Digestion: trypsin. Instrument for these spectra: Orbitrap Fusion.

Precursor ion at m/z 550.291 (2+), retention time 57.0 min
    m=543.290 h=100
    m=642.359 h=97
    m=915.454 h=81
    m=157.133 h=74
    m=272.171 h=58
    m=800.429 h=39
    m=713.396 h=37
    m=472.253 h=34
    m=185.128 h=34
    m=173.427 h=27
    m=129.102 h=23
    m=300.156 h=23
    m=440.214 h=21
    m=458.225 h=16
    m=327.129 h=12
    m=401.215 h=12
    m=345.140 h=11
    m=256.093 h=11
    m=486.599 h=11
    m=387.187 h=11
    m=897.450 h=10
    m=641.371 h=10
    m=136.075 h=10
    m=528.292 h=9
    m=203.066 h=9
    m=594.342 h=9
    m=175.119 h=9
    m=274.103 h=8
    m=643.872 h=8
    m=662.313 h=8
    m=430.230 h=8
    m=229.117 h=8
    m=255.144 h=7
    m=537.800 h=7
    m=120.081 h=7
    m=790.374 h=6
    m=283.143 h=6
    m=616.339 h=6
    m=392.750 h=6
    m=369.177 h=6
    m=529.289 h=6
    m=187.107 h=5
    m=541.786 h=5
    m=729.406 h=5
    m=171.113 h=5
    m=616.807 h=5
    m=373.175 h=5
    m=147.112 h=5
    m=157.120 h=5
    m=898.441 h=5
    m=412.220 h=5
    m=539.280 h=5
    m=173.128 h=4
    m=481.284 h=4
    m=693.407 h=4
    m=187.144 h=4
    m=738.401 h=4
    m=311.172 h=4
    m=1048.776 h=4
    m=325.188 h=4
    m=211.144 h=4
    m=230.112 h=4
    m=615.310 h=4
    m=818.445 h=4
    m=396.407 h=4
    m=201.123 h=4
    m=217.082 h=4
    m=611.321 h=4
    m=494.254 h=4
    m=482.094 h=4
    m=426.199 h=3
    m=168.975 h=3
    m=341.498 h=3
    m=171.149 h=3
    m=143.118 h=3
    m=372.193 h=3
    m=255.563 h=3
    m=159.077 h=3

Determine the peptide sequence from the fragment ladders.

The precursor at m/z 550.291, charge 2+, has a neutral mass of 1098.567 Da.

y ladder (C-terminus first), start = water + proton (19.018):
y1 175.119: +156.101 = R
y2 272.171: +97.052 = P
y3 401.215: +129.044 = E
y4 472.253: +71.038 = A
y5 543.290: +71.037 = A
y6 642.359: +99.069 = V
y7 713.396: +71.037 = A
y8 800.429: +87.033 = S
y9 915.454: +115.025 = D
Whole peptide (MH+) minus the last y ion: 184.12 = maybe A + L/I; order not shown

In the b series, reading runs from the N-terminus and begins at a proton (1.007):
b2 185.128: +184.121 = maybe A + L/I; order not shown
b3 300.156: +115.028 = D
b4 387.187: +87.031 = S
b5 458.225: +71.038 = A

So far the sequence reads [gap 184.121]DSAVAAEPR, with masses in place of the unread parts.

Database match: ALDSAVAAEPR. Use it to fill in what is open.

- AL: calculated 184.121, observed 184.121
The whole peptide comes to 1098.567 Da, against 1098.567 measured.

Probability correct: 0.99
Annotated peaks: 175.119 [y1], 272.171 [y2], 401.215 [y3], 472.253 [y4], 543.290 [y5], 642.359 [y6], 713.396 [y7], 800.429 [y8], 915.454 [y9], 185.128 [b2], 300.156 [b3], 387.187 [b4], 458.225 [b5], 255.144 [y2-17], 897.450 [y9-18], 369.177 [b4-18], 440.214 [b5-18], 539.280 [b6-18], 157.133 [a2], 430.230 [a5], 143.118 [AV-28 internal], 159.077 [SA internal], 171.113 [AV internal], 201.123 [LD-28 internal], 203.066 [DS internal], 229.117 [LD internal], 256.093 [DSA-18 internal], 274.103 [DSA internal], 373.175 [DSAV internal]